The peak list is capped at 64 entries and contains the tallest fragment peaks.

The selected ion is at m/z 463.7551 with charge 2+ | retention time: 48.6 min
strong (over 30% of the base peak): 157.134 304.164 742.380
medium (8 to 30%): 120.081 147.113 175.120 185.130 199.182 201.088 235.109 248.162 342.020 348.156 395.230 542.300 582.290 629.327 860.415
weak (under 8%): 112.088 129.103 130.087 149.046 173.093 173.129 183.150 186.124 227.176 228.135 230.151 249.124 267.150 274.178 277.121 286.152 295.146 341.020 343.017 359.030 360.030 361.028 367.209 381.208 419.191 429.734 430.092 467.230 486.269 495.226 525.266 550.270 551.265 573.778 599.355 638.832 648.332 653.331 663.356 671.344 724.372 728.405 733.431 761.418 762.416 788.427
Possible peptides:
1) AIAEFFTK (confidence 0.99)
Elemental formula: C45H67N9O12 | Calculated monoisotopic mass: 925.4909 Da | Mass error: +5.1 ppm | Matched intensity: 57% | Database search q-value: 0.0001 | From protein: Medium-chain fatty acid ethyl ester synthase/esterase 2 (EHT1, P38295) | Location: 438-445 | Taxon: Saccharomyces cerevisiae | Neutral mass: 925.496 Da | Residues the ladder does not order: A1-I2
Interpreted peaks:
* 147.113 = y1
* 248.162 = y2
* 395.230 = y3
* 542.300 = y4
* 671.344 = y5
* 742.380 = y6
* 185.130 = b2
* 129.103 = y1-H2O
* 130.087 = y1-NH3
* 230.151 = y2-H2O
* 653.331 = y5-H2O
* 724.372 = y6-H2O
* 157.134 = a2
* 173.093 = int(AE-CO)
* 201.088 = int(AE)
* 249.124 = int(FT)
* 267.150 = int(FF-CO)
* 277.121 = int(EF)
* 295.146 = int(FF)
* 348.156 = int(AEF)
* 495.226 = int(AEFF)
* 120.081 = imm F

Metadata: Organism(s): Saccharomyces cerevisiae. Percoll-gradient purified mitochondria from YPGlyA-grown cells, guanidine lysis, acetone precipitation, tryptic digestion; Evosep One with Orbitrap Exploris 480, DDA positive mode; searches include phosphoadenosine (HKSTY) and phosphorylation variable modifications. Recorded for this sample: material: mitochondria; genotype: fmp40 deletion; method: Orbitrap Exploris 480, DDA positive mode. The peptides come from proteins digested with trypsin. Fragmentation technique: HCD.